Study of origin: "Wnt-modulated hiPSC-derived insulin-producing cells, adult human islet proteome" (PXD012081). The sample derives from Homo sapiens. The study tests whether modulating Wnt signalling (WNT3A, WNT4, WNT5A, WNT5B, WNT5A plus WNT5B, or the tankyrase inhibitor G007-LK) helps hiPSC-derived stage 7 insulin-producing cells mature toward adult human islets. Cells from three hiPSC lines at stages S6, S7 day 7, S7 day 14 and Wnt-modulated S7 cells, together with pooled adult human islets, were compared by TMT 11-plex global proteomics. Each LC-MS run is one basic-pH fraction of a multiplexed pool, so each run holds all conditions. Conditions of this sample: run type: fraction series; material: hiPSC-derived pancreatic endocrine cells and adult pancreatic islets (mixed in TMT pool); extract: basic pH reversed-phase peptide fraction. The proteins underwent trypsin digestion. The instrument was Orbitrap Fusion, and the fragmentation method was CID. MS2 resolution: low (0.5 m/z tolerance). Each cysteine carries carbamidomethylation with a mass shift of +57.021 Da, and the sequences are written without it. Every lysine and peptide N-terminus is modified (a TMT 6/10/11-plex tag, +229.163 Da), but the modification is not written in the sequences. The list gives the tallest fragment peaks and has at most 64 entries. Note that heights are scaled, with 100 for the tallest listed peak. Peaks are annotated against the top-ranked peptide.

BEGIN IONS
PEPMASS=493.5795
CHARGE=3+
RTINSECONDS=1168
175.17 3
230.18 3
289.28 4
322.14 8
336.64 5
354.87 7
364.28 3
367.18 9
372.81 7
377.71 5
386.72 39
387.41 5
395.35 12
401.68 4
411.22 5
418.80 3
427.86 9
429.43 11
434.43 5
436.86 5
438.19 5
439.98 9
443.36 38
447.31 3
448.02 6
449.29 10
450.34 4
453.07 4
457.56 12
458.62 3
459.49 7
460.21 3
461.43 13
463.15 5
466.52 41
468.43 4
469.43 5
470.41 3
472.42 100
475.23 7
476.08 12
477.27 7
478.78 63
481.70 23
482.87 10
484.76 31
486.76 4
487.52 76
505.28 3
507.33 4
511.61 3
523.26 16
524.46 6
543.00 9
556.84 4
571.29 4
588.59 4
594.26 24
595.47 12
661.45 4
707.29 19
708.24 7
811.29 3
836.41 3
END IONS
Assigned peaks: y1+ 175.17, b1+ 367.18, b4++ 386.72, y3+ 395.35, y7++ 418.80, b5++ 443.36, b6++ 478.78, precursor-H2O+++ 487.52, y4+ 523.26, y4+ iso1 524.46, b7++ 543.00, y9++ 556.84, b8++ 571.29, y5+ 594.26, y6+ 707.29, y6+ iso1 708.24, y7+ 836.41
Candidates: {"HM[Oxidation]EELAQGYR": "near certain"}
Modifications: oxidation on M2
Chemical formula: C60[13C]4H100N17[15N]O20S
Calculated monoisotopic mass: 1477.7187 Da
Mass error: -1.3 ppm
Intensity explained: 43%
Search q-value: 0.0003
Protein's organism: Homo sapiens